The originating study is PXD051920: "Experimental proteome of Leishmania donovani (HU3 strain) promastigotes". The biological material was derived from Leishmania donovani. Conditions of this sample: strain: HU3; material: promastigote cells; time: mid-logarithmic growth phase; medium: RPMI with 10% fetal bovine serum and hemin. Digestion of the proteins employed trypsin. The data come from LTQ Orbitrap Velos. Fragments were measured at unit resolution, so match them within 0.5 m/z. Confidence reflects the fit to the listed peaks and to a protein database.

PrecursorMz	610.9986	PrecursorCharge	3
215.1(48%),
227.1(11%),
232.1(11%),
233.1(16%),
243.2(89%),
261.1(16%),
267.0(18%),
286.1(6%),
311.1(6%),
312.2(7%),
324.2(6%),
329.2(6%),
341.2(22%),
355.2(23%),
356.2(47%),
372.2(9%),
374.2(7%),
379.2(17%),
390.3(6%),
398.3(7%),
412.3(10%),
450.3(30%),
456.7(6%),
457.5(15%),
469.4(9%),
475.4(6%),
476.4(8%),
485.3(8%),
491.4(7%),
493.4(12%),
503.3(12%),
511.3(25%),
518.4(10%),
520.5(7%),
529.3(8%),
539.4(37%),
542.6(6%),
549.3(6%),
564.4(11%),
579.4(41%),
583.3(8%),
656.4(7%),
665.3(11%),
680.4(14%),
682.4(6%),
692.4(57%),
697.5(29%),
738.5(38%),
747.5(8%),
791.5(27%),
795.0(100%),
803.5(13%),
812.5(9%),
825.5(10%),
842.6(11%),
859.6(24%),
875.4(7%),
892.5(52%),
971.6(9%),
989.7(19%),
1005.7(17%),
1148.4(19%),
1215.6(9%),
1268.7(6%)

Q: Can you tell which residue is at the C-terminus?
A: K = lysine.

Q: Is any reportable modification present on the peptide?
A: No, there is none to report.

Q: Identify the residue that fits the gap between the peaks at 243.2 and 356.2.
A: The gap is 113.0, which matches leucine or isoleucine (L/I), residue mass 113.1.

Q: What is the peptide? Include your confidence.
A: LELFLPEEYPMKPPK
Chance of being right: 99%
Competing matches: none close

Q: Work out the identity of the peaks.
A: 795.0 (y13++), 243.2 (b2), 215.1 (a2), 356.2 (b3), 738.5 (y12++), 697.5 (y6), 859.6 (y14++), 341.2 (y3), 989.7 (y8), 680.4 (y6-NH3), 503.3 (b4), 227.1 (y2-NH3), 665.3 (y11++), 469.4 (y4), 971.6 (b8), 1215.6 (y10), 583.3 (y5-NH3), 485.3 (b4-H2O), 475.4 (a4), 324.2 (y3-NH3)

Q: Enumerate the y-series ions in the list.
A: y3, y4, y6, y8, y10, y11, y12, y13 and y14.